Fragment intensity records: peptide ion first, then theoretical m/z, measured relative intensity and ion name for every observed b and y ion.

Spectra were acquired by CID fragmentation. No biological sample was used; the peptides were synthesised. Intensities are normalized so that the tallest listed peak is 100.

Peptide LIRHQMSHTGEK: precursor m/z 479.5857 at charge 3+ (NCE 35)
147.11 = 5 [y1]
260.67 = 5 [b4^2+]
286.15 = 5 [y5^2+]
324.70 = 47 [b5^2+]
333.18 = 5 [y3]
383.28 = 14 [b3]
390.22 = 26 [b6^2+]
395.18 = 5 [y7^2+]
433.74 = 19 [b7^2+]
434.22 = 23 [y4]
459.21 = 9 [y8^2+]
502.27 = 19 [b8^2+]
520.34 = 47 [b4]
527.74 = 5 [y9^2+]
552.79 = 23 [b9^2+]
571.28 = 16 [y5]
581.30 = 16 [b10^2+]
605.79 = 33 [y10^2+]
645.82 = 100 [b11^2+]
648.39 = 14 [b5]
658.32 = 40 [y6]
662.33 = 21 [y11^2+]
779.43 = 2 [b6]
789.36 = 14 [y7]
866.47 = 5 [b7]

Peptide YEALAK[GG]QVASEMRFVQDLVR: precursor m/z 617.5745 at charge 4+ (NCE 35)
293.11 = 6 [b2]
364.15 = 4 [b3]
387.27 = 1 [y3]
477.23 = 2 [b4]
509.27 = 2 [b8^2+]
544.79 = 2 [b9^2+]
548.27 = 3 [b5]
559.96 = 1 [y14^3+]
580.29 = 5 [b14^3+]
582.32 = 6 [y9^2+]
630.36 = 1 [y5]
640.68 = 4 [y15^3+]
646.84 = 6 [y10^2+]
664.35 = 11 [y16^3+]
690.36 = 24 [y11^2+]
702.05 = 10 [y17^3+]
725.73 = 2 [y18^3+]
725.88 = 100 [y12^2+]
732.04 = 4 [b18^3+]
768.74 = 3 [y19^3+]
775.41 = 9 [y13^2+]
790.41 = 1 [b6]
839.44 = 4 [y14^2+]
869.93 = 4 [b14^2+]
918.47 = 1 [b7]
919.47 = 1 [b15^2+]

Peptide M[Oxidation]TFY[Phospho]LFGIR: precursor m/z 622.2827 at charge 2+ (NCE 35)
175.12 = 3 [y1]
249.09 = 25 [b2]
288.20 = 11 [y2]
303.19 = 5 [y5^2+]
345.22 = 51 [y3]
396.16 = 12 [b3]
492.29 = 48 [y4]
498.24 = 26 [y7^2+]
548.77 = 15 [y8^2+]
605.38 = 100 [y5]
639.19 = 15 [b4]
752.27 = 12 [b5]
848.41 = 62 [y6]
899.34 = 13 [b6]
956.36 = 6 [b7]
995.48 = 73 [y7]
1069.45 = 20 [b8]
1096.52 = 7 [y8]

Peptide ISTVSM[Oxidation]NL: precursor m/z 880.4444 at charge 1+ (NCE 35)
246.14 = 1 [y2]
393.18 = 22 [y3]
401.24 = 3 [b4]
480.21 = 100 [y4]
488.27 = 5 [b5]
579.28 = 23 [y5]
635.31 = 22 [b6]
680.33 = 47 [y6]
749.35 = 56 [b7]
767.36 = 16 [y7]

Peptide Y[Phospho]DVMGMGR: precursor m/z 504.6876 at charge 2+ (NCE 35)
175.12 = 5 [y1]
232.14 = 30 [y2]
276.13 = 1 [y5^2+]
325.66 = 3 [y6^2+]
359.06 = 13 [b2]
363.18 = 11 [y3]
420.20 = 100 [y4]
458.13 = 48 [b3]
551.24 = 62 [y5]
589.17 = 32 [b4]
646.19 = 8 [b5]
650.31 = 22 [y6]
765.34 = 3 [y7]
777.23 = 31 [b6]
834.26 = 3 [b7]

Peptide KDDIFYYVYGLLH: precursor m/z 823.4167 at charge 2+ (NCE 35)
244.13 = 6 [b2]
269.16 = 14 [y2]
359.16 = 11 [b3]
382.24 = 4 [y3]
432.73 = 2 [y7^2+]
439.27 = 20 [y4]
472.24 = 18 [b4]
473.22 = 4 [b7^2+]
522.76 = 2 [b8^2+]
602.33 = 53 [y5]
619.31 = 25 [b5]
632.80 = 6 [b10^2+]
689.34 = 8 [b11^2+]
701.40 = 40 [y6]
701.86 = 12 [y11^2+]
745.88 = 4 [b12^2+]
759.37 = 7 [y12^2+]
782.37 = 53 [b6]
864.46 = 56 [y7]
945.44 = 29 [b7]
1027.52 = 77 [y8]
1044.50 = 49 [b8]
1174.59 = 81 [y9]
1207.57 = 25 [b9]
1264.59 = 17 [b10]
1287.68 = 19 [y10]
1377.67 = 51 [b11]
1402.70 = 19 [y11]
1490.76 = 100 [b12]
1517.73 = 24 [y12]

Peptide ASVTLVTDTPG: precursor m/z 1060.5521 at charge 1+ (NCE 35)
472.28 = 2 [b5]
571.34 = 6 [b6]
672.39 = 3 [b7]
702.37 = 3 [y7]
787.42 = 11 [b8]
888.47 = 100 [b9]
985.52 = 1 [b10]
989.51 = 1 [y10]

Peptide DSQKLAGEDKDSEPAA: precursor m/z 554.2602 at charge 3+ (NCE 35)
258.14 = 24 [y3]
322.17 = 1 [b6^2+]
387.19 = 1 [y4]
415.21 = 2 [b8^2+]
472.72 = 1 [b9^2+]
481.21 = 1 [y9^2+]
509.72 = 6 [y10^2+]
536.77 = 3 [b10^2+]
545.24 = 6 [y11^2+]
572.30 = 1 [b5]
594.28 = 1 [b11^2+]
637.80 = 5 [b12^2+]
643.34 = 2 [b6]
665.83 = 2 [y13^2+]
702.32 = 100 [b13^2+]
717.34 = 2 [y7]
729.86 = 5 [y14^2+]
750.84 = 9 [b14^2+]
786.36 = 67 [b15^2+]
832.37 = 2 [y8]

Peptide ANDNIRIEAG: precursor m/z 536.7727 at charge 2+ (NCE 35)
186.09 = 4 [b2]
276.12 = 3 [y3]
301.11 = 4 [b3]
342.67 = 1 [b6^2+]
389.20 = 16 [y4]
399.22 = 4 [b7^2+]
415.16 = 4 [b4]
444.23 = 2 [y8^2+]
463.74 = 39 [b8^2+]
499.26 = 100 [b9^2+]
501.25 = 10 [y9^2+]
528.24 = 34 [b5]
545.30 = 31 [y5]
658.39 = 8 [y6]
684.34 = 15 [b6]
772.43 = 9 [y7]
797.43 = 15 [b7]
887.46 = 16 [y8]
926.47 = 33 [b8]